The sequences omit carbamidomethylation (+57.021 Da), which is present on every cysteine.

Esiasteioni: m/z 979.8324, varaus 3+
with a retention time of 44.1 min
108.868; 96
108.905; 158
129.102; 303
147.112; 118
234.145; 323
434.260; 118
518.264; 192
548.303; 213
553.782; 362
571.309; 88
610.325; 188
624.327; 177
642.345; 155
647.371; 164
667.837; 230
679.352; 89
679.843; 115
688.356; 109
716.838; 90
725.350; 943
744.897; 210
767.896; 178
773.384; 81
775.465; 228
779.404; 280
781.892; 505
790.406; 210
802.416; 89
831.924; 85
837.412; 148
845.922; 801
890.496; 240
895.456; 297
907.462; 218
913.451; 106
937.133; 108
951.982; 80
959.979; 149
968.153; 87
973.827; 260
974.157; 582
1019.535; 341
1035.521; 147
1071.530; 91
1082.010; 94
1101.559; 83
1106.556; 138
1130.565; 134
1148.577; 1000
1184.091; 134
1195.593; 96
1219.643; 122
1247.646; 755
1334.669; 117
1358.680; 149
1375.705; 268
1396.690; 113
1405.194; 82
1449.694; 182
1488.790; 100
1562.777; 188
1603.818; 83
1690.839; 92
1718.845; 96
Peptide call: KALQ(+0.98)EAHQQALDDLQVEEDKVNSLSK (95%)
Calculated monoisotopic mass: 2936.4727 Da; Matched intensity: 93%; Source protein: Myosin-6 (MYH6, P13533)
Peak annotations: 147.112 is y1 +K; 234.145 is y2 +S; 434.260 is y4 +SL; 548.303 is y5 +N; 647.371 is y6 +V; 775.465 is y7 +K; 890.496 is y8 +D; 1019.535 is y9 +E; 1148.577 is y10 +E; 1247.646 is y11 +V; 624.327 is y11++; 1375.705 is y12 +Q; 688.356 is y12++; 1488.790 is y13 +L; 744.897 is y13++; 1603.818 is y14 +D; 802.416 is y14++; 1718.845 is y15 +D; 951.982 is y17++ +AL; 1184.091 is y21++; 913.451 is y24+++ +LQ(+0.98)E; 1405.194 is y25++ +A; 937.133 is y25+++; 571.309 is b5; 642.345 is b6 +A; 779.404 is b7 +H; 907.462 is b8 +Q; 1035.521 is b9 +Q; 518.264 is b9++; 1106.556 is b10 +A; 553.782 is b10++; 1219.643 is b11 +L; 610.325 is b11++; 1334.669 is b12 +D; 667.837 is b12++; 1449.694 is b13 +D; 725.350 is b13++; 1562.777 is b14 +L; 781.892 is b14++; 1690.839 is b15 +Q; 845.922 is b15++; 895.456 is b16++ +V; 959.979 is b17++ +E; 1082.010 is b19++ +ED; 1195.593 is b21++ +KV; 129.102 is y1-H2O; 1130.565 is y10-H2O; 1358.680 is y12-NH3; 679.352 is y12-H2O++; 679.843 is y12-NH3++; 1071.530 is y19-NH3++; 1396.690 is y25-NH3++; 716.838 is b13-NH3++; 773.384 is b14-NH3++; 837.412 is b15-NH3++; 973.827 is precursor-H2O+++; 974.157 is precursor-NH3+++

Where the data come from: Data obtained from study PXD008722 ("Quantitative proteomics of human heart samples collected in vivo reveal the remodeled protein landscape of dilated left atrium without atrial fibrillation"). Sampled organism(s): Homo sapiens. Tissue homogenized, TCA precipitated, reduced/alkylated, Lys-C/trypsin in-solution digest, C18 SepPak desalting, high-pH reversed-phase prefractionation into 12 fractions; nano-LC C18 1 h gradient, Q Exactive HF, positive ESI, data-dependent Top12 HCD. Enzyme used for proteolysis: trypsin. The peptide ions were fragmented by HCD.